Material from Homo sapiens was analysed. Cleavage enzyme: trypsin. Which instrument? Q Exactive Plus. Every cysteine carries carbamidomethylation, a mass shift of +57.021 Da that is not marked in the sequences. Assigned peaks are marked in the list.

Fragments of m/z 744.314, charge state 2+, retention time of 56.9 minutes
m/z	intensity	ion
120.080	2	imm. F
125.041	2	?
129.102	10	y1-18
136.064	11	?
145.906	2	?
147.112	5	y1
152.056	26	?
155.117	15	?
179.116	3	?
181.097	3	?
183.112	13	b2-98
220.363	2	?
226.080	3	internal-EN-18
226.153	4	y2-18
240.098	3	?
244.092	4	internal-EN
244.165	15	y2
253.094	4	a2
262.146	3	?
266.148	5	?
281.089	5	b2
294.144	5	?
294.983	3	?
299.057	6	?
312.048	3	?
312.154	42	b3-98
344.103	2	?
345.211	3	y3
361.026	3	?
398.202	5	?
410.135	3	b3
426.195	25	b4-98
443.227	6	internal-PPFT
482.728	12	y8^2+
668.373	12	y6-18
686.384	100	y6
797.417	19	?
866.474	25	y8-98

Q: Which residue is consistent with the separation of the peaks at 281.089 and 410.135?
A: The gap equals 129.046 and corresponds to glutamate (E), which has a residue mass of 129.043.

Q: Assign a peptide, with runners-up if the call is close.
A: S[+79.9663]LENPT[+79.9663]PPFTPK
Certainty: confident, 98%
Other contenders: none

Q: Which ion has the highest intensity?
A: The peak at m/z 686.384 belongs to y6, i.e. the last 6 residues (PPFTPK), charge 1+.

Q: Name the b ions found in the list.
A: b2 and b3.

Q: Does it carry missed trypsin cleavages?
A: The peptide contains none.

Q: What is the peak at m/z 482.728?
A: m/z 482.728 is labelled y8^2+, which refers to the last 8 residues (PTPPFTPK), charge 2+.